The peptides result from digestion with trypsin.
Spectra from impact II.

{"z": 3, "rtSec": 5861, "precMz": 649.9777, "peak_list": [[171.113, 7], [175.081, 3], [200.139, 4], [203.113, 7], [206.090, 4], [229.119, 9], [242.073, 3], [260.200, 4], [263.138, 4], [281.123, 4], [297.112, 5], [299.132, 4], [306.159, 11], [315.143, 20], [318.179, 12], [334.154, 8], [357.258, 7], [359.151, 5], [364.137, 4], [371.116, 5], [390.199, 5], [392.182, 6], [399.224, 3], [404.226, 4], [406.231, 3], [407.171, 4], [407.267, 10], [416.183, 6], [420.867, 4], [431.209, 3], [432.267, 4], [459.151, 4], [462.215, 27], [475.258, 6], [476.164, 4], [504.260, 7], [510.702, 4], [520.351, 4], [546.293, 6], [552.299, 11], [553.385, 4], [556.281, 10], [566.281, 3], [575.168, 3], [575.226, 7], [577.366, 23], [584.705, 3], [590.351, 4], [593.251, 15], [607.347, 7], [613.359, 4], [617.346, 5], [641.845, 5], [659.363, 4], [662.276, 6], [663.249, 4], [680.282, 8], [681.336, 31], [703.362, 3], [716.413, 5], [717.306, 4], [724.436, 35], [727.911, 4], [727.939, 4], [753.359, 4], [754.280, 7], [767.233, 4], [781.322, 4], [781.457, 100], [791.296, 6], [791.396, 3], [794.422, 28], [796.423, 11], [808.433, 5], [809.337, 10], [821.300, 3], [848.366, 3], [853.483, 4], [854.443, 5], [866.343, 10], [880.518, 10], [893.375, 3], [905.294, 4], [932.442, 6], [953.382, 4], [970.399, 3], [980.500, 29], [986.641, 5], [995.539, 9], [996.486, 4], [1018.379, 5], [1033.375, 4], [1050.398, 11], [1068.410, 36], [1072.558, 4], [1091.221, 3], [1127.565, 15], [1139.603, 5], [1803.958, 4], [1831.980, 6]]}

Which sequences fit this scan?
WQFMSEGSDVGFGIFLK
Confidence: 0.99

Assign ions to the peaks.
260.20: y(2) | 315.14: b(2) | 407.17: int QFM | 407.27: y(3) | 462.22: b(3) | 520.35: y(4) | 577.37: y(5) | 593.25: b(4) | 662.28: b(5)-H2O | 663.25: b(5)-NH3 | 680.28: b(5) | 724.44: y(6) | 781.46: y(7) | 809.34: b(6) | 866.34: b(7) | 880.52: y(8) | 953.38: b(8) | 995.54: y(9) | 1050.40: b(9)-H2O | 1068.41: b(9) | 1139.60: y(11)
Another precursor seems to contribute: AVFWIEFVMR [z=2] - 171.11: b(2) | 306.16: y(2) | 318.18: b(3) | 504.26: b(4) | 617.35: b(5) | 681.34: y(5) | 794.42: y(6) | 980.50: y(7) | 1127.57: y(8)